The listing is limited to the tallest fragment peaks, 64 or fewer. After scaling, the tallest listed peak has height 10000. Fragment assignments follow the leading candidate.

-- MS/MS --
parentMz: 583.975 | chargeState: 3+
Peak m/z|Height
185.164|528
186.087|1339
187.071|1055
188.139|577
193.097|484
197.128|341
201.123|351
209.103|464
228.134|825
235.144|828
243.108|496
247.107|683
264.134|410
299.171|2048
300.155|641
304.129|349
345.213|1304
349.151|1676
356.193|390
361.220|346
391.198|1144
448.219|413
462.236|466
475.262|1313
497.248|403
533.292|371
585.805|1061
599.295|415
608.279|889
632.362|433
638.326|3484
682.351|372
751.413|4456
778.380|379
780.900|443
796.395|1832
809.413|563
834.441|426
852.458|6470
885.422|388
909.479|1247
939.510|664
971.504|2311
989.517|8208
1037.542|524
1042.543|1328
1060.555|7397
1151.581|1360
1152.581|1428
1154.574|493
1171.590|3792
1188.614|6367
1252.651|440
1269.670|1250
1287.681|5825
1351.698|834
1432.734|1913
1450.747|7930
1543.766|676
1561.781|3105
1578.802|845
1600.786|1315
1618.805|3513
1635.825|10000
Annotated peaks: 796.395 (y7), 1152.581 (y10 isotope), 1151.581 (y10), 345.213 (y3), 909.479 (y8), 187.071 (b2), 1351.698 (y12), 300.155 (b3), 1037.542 (y9), 778.380 (y7-H2O), 682.351 (y6)
Possible peptides: {"GEIVSINQINEAHPTK": 0.98}
Chemical formula: C75H124N22O26
Protein match: Large ribosomal subunit protein eL20A (RPL20A, P0CX23)
Position in protein: 56-71
Taxon: Saccharomyces cerevisiae
Cleavage: one end was not made by the enzyme
Residues the ladder does not order: G1-E2, S5-I6, E11-H13, P14-K16
Likely also present: LGQYVQAHTLYNSVR (3+), giving 299.171 (b3), 361.220 (y3), 462.236 (b4), 475.262 (y4), 638.326 (y5), 751.413 (y6), 852.458 (y7), 989.517 (y8), 1060.555 (y9), 1188.614 (y10), 1287.681 (y11), 1450.747 (y12), 1578.802 (y13), 1635.825 (y14)

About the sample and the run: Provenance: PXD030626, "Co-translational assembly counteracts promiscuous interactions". The sample was prepared from Saccharomyces cerevisiae. Experimental condition: material: affinity pull-down eluate. Protease used: trypsin. Instrument for these spectra: Orbitrap Fusion Lumos. Peaks come from MaxQuant's processed lists, in which most multiply charged fragments are given as 1+.